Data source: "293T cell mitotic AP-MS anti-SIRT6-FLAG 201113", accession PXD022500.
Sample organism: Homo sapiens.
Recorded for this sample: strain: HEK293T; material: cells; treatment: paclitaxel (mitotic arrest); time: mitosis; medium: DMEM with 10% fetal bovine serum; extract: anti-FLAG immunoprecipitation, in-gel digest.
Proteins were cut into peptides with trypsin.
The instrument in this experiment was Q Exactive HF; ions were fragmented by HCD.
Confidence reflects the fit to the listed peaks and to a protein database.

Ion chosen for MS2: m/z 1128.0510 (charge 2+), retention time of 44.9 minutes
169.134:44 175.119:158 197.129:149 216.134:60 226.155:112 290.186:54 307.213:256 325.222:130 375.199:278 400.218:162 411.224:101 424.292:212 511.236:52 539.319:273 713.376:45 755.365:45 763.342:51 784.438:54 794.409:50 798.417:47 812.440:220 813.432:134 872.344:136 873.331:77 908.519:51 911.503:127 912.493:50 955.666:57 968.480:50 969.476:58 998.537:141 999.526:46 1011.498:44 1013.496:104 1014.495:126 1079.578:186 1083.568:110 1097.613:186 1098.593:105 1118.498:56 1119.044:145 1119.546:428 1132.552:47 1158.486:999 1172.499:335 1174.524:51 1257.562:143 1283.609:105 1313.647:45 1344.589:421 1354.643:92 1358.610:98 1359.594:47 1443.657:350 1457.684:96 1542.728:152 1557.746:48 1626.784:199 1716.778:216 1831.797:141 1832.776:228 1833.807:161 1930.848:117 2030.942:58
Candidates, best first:
  KPVVDC[Propionamide]VVSVPC[Carbamidomethyl]FYTDAER, 90%
Mods: propionamide on C6 and carbamidomethylation on C12
Molecular formula: C99H155N25O31S2
Theoretical neutral mass: 2254.0762 Da
Matched intensity: 63%
Backbone bonds with an ion: 11 of 18
Source protein: Heat shock 70 kDa protein 4 (HSPA4, P34932)
Residues: 135-153
Peak annotations: 1158.486: y9, 1119.546: precursor-NH3 2+, 1344.589: y11, 1443.657: y12, 375.199: y3, 539.319: b5, 307.213: b3-H2O, 812.440: b7, 1716.778: y14, 424.292: b4, 1097.613: b10, 1079.578: b10-H2O, 175.119: y1, 1542.728: y13, 197.129: int PV, 1119.044: precursor-H2O 2+, 1257.562: y10, 998.537: b9, 1831.797: y15, 325.222: b3, 911.503: b8, 1930.848: y16, 226.155: b2, 411.224: int PVVD, 784.438: a7, 713.376: b6, 169.134: int PV-CO